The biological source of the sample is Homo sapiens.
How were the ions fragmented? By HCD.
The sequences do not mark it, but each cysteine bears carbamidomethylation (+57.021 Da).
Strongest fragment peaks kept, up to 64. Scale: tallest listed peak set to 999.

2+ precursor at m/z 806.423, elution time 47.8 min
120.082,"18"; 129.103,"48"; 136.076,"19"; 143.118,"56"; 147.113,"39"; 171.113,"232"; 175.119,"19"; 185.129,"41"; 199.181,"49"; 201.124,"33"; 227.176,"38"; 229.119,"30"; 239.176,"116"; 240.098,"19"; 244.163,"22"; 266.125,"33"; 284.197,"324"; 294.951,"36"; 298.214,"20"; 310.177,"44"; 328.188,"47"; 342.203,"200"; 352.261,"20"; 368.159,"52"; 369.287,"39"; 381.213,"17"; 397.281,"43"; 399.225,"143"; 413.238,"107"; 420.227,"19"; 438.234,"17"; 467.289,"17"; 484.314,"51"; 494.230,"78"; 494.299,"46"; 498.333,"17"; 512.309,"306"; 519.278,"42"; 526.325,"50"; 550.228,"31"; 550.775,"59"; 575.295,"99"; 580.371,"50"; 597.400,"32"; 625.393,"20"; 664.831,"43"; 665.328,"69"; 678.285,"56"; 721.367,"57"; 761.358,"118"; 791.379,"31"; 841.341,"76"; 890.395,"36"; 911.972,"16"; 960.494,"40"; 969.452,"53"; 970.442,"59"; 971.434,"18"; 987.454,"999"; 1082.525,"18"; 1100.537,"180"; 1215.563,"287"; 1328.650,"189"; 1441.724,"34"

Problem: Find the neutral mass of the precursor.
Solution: The calculation (m/z − 1.00728) × 2 returns 1610.831 Da.

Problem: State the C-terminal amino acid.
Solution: Lysine, i.e. K.

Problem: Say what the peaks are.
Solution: y1 +K = 147.113, y2 +Y = 310.177, y3 +Q = 438.234, y4 +H = 575.295, y6 +GE = 761.358, y7 +E = 890.395, y8 +P = 987.454, y8^2 = 494.230, y9 +L = 1100.537, y9^2 = 550.775, y10 +D = 1215.563, y11 +L = 1328.650, y11^2 = 664.831, y12 +I = 1441.724, y12^2 = 721.367, b2 +VA = 171.113, b3 +I = 284.197, b4 +L = 397.281, b5 +D = 512.309, b6 +L = 625.393, y1-18 = 129.103, y3-18 = 420.227, y8-18 = 969.452, y9-18 = 1082.525, b5-18 = 494.299, a2 = 143.118, a4 = 369.287, a5 = 484.314, a6 = 597.400, int(AI) = 185.129, int(IL-28) = 199.181, int(LD-28) = 201.124, int(IL) = 227.176, int(LD) = 229.119, int(HQ) = 266.125, int(AIL) = 298.214, int(ILD) = 342.203, int(AILD) = 413.238, int(PEGEH) = 550.228, int(PEGEHQ) = 678.285, Y immonium = 136.076, y11^2+i = 665.328

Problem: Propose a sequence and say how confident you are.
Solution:
  VAILDLPEGEHQYK	confident, 99%

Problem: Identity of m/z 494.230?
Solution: The ion y8^2 accounts for m/z 494.230: the last 8 residues (PEGEHQYK), charge 2+.

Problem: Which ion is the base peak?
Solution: m/z 987.454 is assigned as y8, that is, the last 8 residues (PEGEHQYK), charge 1+.

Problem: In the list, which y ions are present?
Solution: y1, y2, y3, y4, y6, y7, y8, y9, y10, y11 and y12.